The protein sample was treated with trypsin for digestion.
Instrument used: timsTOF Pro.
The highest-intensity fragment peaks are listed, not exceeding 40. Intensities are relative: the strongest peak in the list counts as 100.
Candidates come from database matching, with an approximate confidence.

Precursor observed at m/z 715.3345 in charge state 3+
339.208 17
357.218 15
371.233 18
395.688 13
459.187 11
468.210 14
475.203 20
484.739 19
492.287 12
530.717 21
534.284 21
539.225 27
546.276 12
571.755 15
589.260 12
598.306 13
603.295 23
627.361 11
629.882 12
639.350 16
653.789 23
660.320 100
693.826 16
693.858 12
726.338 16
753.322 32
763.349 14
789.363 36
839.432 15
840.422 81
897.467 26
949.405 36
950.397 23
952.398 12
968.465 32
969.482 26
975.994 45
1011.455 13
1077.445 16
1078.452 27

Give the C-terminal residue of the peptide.
R, arginine.

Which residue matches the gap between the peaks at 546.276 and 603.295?
The observed gap, 57.019, agrees with the residue mass of glycine (G), 57.021.

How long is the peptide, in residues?
It has 18 residues.

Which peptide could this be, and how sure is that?
KTVYFAEEVQC(+57.02)EGGSFHR
Certainty: 99%

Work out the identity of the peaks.
475.203 [y8(2+)]; 484.739 [b8(2+)]; 492.287 [b4]; 530.717 [y9-17(2+)]; 534.284 [b9(2+)]; 539.225 [y9(2+)]; 546.276 [y4]; 598.306 [b10(2+)]; 603.295 [y5]; 639.350 [b5]; 660.320 [y6]; 753.322 [y13(2+)]; 789.363 [y7]; 839.432 [b7]; 949.405 [y8]; 968.465 [b8]; 1077.445 [y9]